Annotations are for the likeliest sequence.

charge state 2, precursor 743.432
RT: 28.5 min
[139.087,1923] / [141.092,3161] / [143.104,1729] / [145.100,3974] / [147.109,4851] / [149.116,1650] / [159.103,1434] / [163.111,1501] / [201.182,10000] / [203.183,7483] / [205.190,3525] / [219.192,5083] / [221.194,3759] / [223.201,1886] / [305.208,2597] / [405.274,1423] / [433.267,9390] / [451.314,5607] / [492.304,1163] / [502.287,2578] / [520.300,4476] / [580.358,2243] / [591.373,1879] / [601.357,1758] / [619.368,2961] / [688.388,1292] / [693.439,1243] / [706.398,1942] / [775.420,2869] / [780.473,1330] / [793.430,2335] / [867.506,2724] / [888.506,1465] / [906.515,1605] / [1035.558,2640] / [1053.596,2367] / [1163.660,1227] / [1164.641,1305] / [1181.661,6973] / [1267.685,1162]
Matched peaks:
451.314	y(1)+
580.358	y(2)+
693.439	y(3)+
780.473	y(4)+
867.506	y(5)+
1053.596	y(7)+
433.267	b(1)+
520.300	b(2)+
619.368	b(3)+
706.398	b(4)+
793.430	b(5)+
906.515	b(6)+
1035.558	b(7)+
502.287	b(2)-H2O+
601.357	b(3)-H2O+
688.388	b(4)-H2O+
775.420	b(5)-H2O+
888.506	b(6)-H2O+
405.274	a(1)+
492.304	a(2)+
591.373	a(3)+
305.208	whole tag
Proposed peptide: (itraq8)-QSVSSLEK(itraq8) (90%)
Chemical formula: C50[13C]14H112N16[15N]2O21; Calculated mass: 1484.8660 Da; Matched intensity: 48%; Bond coverage: 7 of 7; Measured neutral mass: 1484.849 Da

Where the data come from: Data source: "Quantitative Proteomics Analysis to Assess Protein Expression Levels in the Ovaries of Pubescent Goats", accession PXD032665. The sample was obtained from Capra hircus. Sample conditions: strain: Anhui white goat; material: ovary; itraq mix: prepubertal and pubertal ovaries. The protease here was trypsin. The spectra were recorded on Q Exactive HF.